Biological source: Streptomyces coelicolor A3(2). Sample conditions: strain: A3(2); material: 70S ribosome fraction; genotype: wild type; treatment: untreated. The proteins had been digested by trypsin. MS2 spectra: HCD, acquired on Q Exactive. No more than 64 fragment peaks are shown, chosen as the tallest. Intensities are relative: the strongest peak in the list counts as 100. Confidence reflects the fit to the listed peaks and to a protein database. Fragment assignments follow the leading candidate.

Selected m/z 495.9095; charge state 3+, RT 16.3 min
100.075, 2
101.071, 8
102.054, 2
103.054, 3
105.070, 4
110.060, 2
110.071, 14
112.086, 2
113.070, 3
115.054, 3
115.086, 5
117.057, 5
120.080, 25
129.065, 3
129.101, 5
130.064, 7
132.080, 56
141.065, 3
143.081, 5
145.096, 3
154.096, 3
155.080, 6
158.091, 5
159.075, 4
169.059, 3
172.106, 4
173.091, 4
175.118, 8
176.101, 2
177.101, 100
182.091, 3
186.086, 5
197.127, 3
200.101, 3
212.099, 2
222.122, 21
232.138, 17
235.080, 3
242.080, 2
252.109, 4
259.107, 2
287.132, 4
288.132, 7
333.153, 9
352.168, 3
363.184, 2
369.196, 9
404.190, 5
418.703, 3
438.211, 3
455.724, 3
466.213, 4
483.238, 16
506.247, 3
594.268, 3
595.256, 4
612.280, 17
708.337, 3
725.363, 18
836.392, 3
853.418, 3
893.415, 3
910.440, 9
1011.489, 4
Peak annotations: y1 (175.118); y2 (232.138); y3 (369.196); y4 (483.238); y5 (612.280); y6 (725.363); y6^2+ (363.184); y7 (853.418); y8 (910.440); y8^2+ (455.724); y9 (1011.489); y9^2+ (506.247); b2 (333.153); b3 (404.190); y1-NH3 (158.091); y3-NH3 (352.168); y4-NH3 (466.213); y5-H2O (594.268); y5-NH3 (595.256); y6-NH3 (708.337); y7-NH3 (836.392); y7-NH3^2+ (418.703); y8-NH3 (893.415); a1 (177.101); AA-CO internal (115.086); TG-H2O internal (141.065); AA internal (143.081); AT-CO internal (145.096); AT-H2O internal (155.080); TG internal (159.075); QA-CO internal (172.106); AT internal (173.091); GQ internal (186.086); QA internal (200.101); NH internal (252.109); TGQ internal (287.132); imm Q (101.071); imm E (102.054); imm H (110.071); imm R-NH3 (112.086); imm F (120.080)
Possible identities:
1. (cam)-FQAATGQLENHGR (confidence 0.75)
Neutral mass: 1484.707 Da